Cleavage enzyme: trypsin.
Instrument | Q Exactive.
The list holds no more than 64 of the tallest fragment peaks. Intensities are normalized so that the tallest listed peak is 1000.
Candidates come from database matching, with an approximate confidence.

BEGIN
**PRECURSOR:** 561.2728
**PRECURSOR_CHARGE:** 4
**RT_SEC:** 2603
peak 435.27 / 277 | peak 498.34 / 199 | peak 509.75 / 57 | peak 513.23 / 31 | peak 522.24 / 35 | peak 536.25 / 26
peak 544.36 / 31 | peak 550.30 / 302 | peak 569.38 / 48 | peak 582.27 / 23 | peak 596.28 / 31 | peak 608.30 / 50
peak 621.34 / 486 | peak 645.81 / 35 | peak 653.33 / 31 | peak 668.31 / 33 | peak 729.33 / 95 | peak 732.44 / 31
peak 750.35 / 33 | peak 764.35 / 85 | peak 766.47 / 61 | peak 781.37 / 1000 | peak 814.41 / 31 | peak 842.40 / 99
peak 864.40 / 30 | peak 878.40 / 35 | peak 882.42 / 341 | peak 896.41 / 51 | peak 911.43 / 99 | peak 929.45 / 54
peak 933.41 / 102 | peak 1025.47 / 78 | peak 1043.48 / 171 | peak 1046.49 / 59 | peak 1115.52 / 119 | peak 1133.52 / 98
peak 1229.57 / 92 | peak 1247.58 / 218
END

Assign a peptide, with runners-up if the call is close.
- GFFEVTHDISNLTC(cam)ADFLR: firm

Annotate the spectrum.
435.27 is y3; 550.30 is y4; 621.34 is y5; 781.37 is y6; 882.42 is y7; 933.41 is b8; 1046.49 is b9; 1133.52 is b10; 1247.58 is b11; 764.35 is y6-NH3; 864.40 is y7-H2O; 1115.52 is b10-H2O; 1229.57 is b11-H2O; 1025.47 is b18-H2O^2